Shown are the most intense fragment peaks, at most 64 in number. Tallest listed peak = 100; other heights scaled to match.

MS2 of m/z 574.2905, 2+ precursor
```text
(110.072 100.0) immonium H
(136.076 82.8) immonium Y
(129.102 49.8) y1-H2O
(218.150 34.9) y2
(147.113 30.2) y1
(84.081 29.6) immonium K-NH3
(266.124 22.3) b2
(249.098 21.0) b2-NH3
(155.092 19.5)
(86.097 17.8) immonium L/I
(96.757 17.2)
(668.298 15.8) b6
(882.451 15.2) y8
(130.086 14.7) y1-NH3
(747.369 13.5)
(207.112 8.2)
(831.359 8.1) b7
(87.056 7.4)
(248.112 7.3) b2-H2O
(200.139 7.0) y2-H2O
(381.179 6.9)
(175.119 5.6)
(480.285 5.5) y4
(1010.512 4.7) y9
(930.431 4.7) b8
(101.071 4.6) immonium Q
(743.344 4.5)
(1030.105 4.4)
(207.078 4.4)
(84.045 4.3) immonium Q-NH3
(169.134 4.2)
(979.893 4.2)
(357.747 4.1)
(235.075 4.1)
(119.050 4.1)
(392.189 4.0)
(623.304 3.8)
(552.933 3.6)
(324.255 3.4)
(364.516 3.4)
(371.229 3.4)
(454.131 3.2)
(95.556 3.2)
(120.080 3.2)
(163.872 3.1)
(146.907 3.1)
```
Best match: HQSSIDYVAK
Est. probability: 99%
Theoretical neutral mass: 1146.5669 Da; Mass error: -0.4 ppm; Intensity explained: 76%; Backbone bonds with an ion: 6 of 9

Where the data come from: The biological source of the sample is Trichoplax sp. H2. Recorded for this sample: material: whole animals. Digestion: trypsin. Mass spectrometer Q Exactive, fragmentation HCD.